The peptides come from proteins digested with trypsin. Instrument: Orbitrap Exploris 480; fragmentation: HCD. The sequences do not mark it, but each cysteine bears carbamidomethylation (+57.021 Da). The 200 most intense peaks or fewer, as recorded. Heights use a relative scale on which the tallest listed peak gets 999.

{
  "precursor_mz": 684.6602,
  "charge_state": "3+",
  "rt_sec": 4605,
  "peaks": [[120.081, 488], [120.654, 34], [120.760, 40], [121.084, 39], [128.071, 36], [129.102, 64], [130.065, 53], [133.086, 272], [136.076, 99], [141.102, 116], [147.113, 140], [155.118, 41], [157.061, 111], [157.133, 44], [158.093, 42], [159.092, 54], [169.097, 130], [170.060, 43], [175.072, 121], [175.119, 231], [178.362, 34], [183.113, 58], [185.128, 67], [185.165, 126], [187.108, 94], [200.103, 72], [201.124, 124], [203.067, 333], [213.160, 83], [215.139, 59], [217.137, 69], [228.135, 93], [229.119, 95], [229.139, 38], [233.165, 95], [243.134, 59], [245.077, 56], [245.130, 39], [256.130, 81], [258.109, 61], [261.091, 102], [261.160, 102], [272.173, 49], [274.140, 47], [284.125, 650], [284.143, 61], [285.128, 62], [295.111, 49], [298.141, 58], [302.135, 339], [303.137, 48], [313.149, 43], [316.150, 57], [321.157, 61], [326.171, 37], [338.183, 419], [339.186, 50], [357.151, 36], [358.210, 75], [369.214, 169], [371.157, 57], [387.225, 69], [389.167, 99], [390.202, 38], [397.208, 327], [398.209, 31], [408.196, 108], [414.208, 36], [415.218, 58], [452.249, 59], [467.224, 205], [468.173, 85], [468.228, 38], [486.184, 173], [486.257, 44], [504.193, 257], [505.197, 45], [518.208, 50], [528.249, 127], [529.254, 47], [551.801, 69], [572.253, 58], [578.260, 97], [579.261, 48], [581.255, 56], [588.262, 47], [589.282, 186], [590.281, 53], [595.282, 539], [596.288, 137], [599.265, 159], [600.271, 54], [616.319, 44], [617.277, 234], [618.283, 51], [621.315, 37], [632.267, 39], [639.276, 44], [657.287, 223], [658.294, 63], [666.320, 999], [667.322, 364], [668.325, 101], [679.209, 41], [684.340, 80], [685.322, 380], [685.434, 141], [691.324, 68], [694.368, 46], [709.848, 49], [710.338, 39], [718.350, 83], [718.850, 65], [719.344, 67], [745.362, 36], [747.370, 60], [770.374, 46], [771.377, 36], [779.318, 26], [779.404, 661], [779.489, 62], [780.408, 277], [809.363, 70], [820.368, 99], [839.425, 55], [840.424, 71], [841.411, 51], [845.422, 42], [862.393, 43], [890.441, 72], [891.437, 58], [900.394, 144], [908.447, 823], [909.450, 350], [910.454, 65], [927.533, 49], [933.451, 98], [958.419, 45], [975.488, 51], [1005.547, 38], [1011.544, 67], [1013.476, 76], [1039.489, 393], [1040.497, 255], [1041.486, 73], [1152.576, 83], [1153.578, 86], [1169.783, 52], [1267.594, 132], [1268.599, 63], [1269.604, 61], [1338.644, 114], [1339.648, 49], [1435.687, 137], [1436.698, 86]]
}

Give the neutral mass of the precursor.
Result 2050.959 Da; calc: (m/z − 1.00728) × 3.

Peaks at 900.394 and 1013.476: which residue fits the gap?
Gap: 113.082 | Match: leucine or isoleucine (L/I) | Residue mass: 113.084

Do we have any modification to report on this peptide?
Negative.

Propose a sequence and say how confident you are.
SDVSDIPADLMELAQEYR
Est. probability: 0.99

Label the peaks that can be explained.
  175.119 y1 +R
  338.183 y2 +Y
  467.224 y3 +E
  595.282 y4 +Q
  666.320 y5 +A
  779.404 y6 +L
  390.202 y6^2
  908.447 y7 +E
  1039.489 y8 +M
  1152.576 y9 +L
  1267.594 y10 +D
  1338.644 y11 +A
  1435.687 y12 +P
  718.350 y12^2
  203.067 b2 +SD
  302.135 b3 +V
  389.167 b4 +S
  504.193 b5 +D
  617.277 b6 +I
  900.394 b9 +PAD
  1013.476 b10 +L
  158.093 y1-NH3
  321.157 y2-NH3
  578.260 y4-NH3
  890.441 y7-H2O
  284.125 b3-H2O
  371.157 b4-H2O
  486.184 b5-H2O
  599.265 b6-H2O
  175.072 a2
  274.140 a3
  589.282 a6
  141.102 internal PA-CO
  157.133 internal LA-CO
  169.097 internal PA
  185.128 internal LA
  187.108 internal VS
  200.103 internal AQ
  201.124 internal DI-CO
  215.139 internal EL-CO
  217.137 internal LM-CO
  229.119 internal DI
  243.134 internal EL
  245.130 internal LM
  258.109 internal QE
  261.091 internal ME
  298.141 internal SDI-H2O
  316.150 internal SDI
  326.171 internal DIP
  397.208 internal DIPA
  415.218 internal VSDI
  528.249 internal PADLM
  657.287 internal PADLME
  136.076 imm Y
  285.128 b3-H2O+i
  303.137 b3+i
  339.186 y2+i
  398.209 internal DIPA+i
  468.228 y3+i
  505.197 b5+i
  529.254 internal PADLM+i
  579.261 y4-NH3+i
  590.281 a6+i
  596.288 y4+i
  600.271 b6-H2O+i
  618.283 b6+i
  658.294 internal PADLME+i
  667.322 y5+i
  668.325 y5+2i
  718.850 y12^2+i
  780.408 y6+i
  891.437 y7-H2O+i
  909.450 y7+i
  910.454 y7+2i
  1040.497 y8+i
  1153.578 y9+i
  1268.599 y10+i
  1269.604 y10+2i
  1339.648 y11+i
  1436.698 y12+i

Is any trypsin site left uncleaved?
No site was missed.

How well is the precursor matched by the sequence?
Theoretical m/z = 684.6579, thus error = +3.4 ppm.